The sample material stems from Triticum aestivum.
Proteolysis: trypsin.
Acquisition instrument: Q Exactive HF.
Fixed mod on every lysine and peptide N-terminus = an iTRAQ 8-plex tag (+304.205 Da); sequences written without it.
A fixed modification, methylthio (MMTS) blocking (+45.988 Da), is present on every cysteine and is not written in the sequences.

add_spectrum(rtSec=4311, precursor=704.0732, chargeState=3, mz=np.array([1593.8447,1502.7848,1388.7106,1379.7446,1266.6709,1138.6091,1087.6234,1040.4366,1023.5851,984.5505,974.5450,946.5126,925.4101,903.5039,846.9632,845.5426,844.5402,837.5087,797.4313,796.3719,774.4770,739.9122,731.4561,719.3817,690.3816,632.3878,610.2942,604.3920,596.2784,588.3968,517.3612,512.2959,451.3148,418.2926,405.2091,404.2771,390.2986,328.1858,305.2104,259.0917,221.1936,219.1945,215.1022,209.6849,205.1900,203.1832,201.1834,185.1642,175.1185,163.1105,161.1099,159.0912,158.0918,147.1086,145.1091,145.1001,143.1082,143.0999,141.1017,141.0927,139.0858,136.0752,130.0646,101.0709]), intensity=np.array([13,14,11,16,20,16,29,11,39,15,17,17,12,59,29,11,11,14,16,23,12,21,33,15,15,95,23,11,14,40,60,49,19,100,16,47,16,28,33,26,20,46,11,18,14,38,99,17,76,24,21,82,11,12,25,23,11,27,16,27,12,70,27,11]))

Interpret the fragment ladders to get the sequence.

With m/z 704.0732 and charge 3+, the precursor has a neutral mass of 2109.198 Da.

y series, C-terminal end first, starting from the mass of water plus a proton (19.018):
y1 175.1185: +156.1007 = R
y3 405.2091: +230.0906 = tentatively E + T, or M + V, order unknown
y4 837.5087: +432.2996 = K(+304.21)
y5 1023.5851: +186.0764 = W
y6 1138.6091: +115.0240 = D
y7 1266.6709: +128.0618 = Q
y8 1379.7446: +113.0737 = L/I
y10 1593.8447: +214.1001 = tentatively D + V, order unknown
What remains between the final y ion and the whole peptide (MH+)? 516.36 = tentatively L/I + V, after taking off the terminal +304.21, order unknown

b series, read from the N-terminus, starting from a proton (1.007):
b1 418.2926: +417.2853 = L/I with the terminal +304.21
b2 517.3612: +99.0686 = V
b3 632.3878: +115.0266 = D
b4 731.4561: +99.0683 = V
b5 844.5402: +113.0841 = L/I
b7 1087.6234: +243.0832 = tentatively D + Q, or E + N, or G + W, order unknown

So far the sequence reads LVDVLQDWK<gap 230.0906>R, with masses in place of the unread parts. I and L are not distinguished.

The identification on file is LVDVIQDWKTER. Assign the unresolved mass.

230.0906 = TE (calculated 230.090)
Whole peptide: calculated 2109.204 Da, measured 2109.198.

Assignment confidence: 99%
Assigned peaks:
mz,ion
418.2926,b1
632.3878,b3
159.0912,imm. W
175.1185,y1
517.3612,b2
512.2959,y5 2+
1023.5851,y5
305.2104,cleaved tag
731.4561,b4
846.9632,y11 2+
1087.6234,b7
328.1858,internal-DVI
739.9122,y9 2+
1266.6709,y7
797.4313,y10 2+
1379.7446,y8
405.2091,y3
1138.6091,y6
390.2986,a1
690.3816,y8 2+
837.5087,y4
1593.8447,y10
158.0918,y1-NH3
845.5426,b5 iso1
101.0709,imm. Q
844.5402,b5
215.1022,internal-VD
604.3920,a3